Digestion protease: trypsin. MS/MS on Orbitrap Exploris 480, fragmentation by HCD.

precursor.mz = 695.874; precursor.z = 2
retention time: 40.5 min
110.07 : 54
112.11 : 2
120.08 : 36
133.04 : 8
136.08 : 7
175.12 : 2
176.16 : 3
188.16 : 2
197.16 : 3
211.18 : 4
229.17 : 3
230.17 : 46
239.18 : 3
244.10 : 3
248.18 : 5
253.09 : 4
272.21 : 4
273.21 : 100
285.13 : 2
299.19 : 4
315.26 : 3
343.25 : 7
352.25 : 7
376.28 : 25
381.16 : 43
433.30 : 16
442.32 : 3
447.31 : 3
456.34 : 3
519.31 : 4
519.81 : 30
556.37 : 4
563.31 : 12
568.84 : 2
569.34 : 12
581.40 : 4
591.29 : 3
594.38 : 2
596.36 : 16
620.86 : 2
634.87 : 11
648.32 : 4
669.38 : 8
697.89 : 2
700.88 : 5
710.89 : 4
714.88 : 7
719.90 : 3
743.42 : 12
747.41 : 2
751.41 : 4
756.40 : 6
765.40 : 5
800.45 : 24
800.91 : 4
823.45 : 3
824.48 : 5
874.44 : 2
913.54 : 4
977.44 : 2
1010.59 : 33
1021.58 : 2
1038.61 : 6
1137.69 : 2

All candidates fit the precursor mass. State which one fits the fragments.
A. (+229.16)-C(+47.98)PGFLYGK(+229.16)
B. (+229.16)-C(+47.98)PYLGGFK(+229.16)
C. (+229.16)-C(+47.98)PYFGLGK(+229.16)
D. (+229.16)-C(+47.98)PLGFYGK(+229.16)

(D)
Ion types: b and y; matched: 6 for A, 4 for B, 5 for C and 9 for D.

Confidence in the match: fairly high, 90%
Interpreted peaks: 120.08: F immonium | 136.08: Y immonium | 230.17: cleaved tag | 376.28: y1 | 381.16: b1 | 433.30: y2 | 563.31: a3 | 596.36: y3 | 648.32: b4 | 743.42: y4 | 800.45: y5 | 913.54: y6 | 1010.59: y7